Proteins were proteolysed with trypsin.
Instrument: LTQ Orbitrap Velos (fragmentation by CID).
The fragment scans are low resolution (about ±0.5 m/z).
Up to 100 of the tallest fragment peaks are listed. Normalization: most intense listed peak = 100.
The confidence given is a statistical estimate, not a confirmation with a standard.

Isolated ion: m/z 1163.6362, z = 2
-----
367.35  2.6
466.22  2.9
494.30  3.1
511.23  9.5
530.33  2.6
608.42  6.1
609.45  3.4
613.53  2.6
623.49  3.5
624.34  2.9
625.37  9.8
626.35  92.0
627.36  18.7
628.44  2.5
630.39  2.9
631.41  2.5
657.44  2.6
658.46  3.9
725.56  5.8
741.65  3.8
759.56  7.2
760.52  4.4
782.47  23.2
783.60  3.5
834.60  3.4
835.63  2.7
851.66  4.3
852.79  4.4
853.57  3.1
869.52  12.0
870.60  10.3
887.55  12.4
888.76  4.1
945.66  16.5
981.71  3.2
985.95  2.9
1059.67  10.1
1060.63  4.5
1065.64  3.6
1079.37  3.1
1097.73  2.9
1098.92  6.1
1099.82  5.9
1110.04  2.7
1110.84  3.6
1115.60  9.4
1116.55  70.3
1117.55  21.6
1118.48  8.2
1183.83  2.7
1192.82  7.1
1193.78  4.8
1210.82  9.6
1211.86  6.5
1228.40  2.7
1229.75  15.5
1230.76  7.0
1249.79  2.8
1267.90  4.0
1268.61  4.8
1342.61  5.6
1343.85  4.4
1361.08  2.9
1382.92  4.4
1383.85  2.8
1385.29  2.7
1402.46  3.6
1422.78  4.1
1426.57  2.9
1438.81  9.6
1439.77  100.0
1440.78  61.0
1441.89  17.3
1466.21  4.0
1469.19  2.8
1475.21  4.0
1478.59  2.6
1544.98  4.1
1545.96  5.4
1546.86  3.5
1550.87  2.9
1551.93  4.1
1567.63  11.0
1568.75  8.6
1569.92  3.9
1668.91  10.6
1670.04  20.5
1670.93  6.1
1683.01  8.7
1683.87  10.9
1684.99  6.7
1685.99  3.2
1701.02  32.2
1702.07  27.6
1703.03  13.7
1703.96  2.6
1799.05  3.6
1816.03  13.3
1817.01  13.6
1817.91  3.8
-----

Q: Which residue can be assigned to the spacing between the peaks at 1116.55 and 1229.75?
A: Subtraction gives 113.20, which matches the residue mass of leucine or isoleucine (L/I) (113.08).

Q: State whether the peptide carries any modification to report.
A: Reportable modification: yes; a heavy SILAC label on R22.

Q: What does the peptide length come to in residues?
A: A total of 22 residues.

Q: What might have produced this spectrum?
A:
  GQILVFTQPLIGNYGVPSGEAR(+10)	0.90

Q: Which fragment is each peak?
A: 626.35 y6 | 725.56 y7 | 782.47 y8 | 945.66 y9 | 1059.67 y10 | 1116.55 y11 | 1229.75 y12 | 1439.77 y14 | 1668.91 y16 | 1816.03 y17 | 658.46 b6 | 759.56 b7 | 887.55 b8 | 1097.73 b10 | 1210.82 b11 | 1267.90 b12 | 1544.98 b14 | 1701.02 b16 | 367.35 y3-H2O | 608.42 y6-H2O | 1422.78 y14-NH3 | 1550.87 y15-NH3 | 1799.05 y17-NH3 | 494.30 b5-NH3 | 869.52 b8-H2O | 1192.82 b11-H2O | 1249.79 b12-H2O | 1683.01 b16-H2O | 1683.87 b16-NH3 | 630.39 a6 | 511.23 y5-H2O or b5 | 627.36 y6 isotope | 760.52 b7 isotope | 783.60 y8 isotope | 1060.63 y10 isotope | 1117.55 y11 isotope | 1211.86 b11 isotope | 1230.76 y12 isotope | 1440.78 y14 isotope | 1684.99 b16-NH3 isotope | 1702.07 b16 isotope | 1817.01 y17 isotope

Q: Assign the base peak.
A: m/z 1439.77 is due to y14, that is, the last 14 residues (PLIGNYGVPSGEAR), charge 1+.

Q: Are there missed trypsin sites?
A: No, none.